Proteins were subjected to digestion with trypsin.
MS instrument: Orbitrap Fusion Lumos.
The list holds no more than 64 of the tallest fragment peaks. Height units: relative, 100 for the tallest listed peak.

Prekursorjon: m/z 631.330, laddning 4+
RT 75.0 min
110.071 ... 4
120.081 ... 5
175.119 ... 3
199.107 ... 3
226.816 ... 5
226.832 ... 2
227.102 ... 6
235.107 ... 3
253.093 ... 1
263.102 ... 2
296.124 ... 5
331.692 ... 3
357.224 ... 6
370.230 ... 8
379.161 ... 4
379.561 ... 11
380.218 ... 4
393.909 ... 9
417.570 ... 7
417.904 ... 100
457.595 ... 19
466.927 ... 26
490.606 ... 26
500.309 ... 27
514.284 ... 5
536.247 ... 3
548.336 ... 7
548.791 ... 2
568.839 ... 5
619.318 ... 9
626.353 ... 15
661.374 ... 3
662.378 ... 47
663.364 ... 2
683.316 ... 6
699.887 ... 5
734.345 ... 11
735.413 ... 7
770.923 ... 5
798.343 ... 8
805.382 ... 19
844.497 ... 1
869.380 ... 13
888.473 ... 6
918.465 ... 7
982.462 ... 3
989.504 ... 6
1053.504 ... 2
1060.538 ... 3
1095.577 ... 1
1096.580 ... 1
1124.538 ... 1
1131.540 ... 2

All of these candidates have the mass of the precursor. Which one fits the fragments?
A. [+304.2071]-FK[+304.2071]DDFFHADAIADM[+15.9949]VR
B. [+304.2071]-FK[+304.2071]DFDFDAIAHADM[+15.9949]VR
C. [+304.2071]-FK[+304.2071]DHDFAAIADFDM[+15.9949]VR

Option C: [+304.2071]-FK[+304.2071]DHDFAAIADFDM[+15.9949]VR.

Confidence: 0.99
Labelled peaks: [(110.07, "imm(H)"), (120.08, "imm(F)"), (175.12, "y1"), (235.11, "internal-DF-CO"), (253.09, "internal-DH"), (263.10, "internal-DF"), (357.22, "y3-CH4SO"), (379.56, "b4^3"), (417.90, "b5^3"), (466.93, "b6^3"), (490.61, "b7^3"), (500.31, "b3^2"), (514.28, "b8^3"), (536.25, "y4"), (548.34, "internal-K[+304.2071]D"), (568.84, "b4^2"), (619.32, "y5-CH4SO"), (626.35, "b5^2"), (683.32, "y5"), (699.89, "b6^2"), (734.35, "y6-CH4SO"), (770.92, "b8^2"), (798.34, "y6"), (805.38, "y7-CH4SO"), (869.38, "y7"), (918.47, "y8-CH4SO"), (982.46, "y8"), (989.50, "y9-CH4SO"), (1053.50, "y9"), (1060.54, "y10-CH4SO"), (1124.54, "y10")]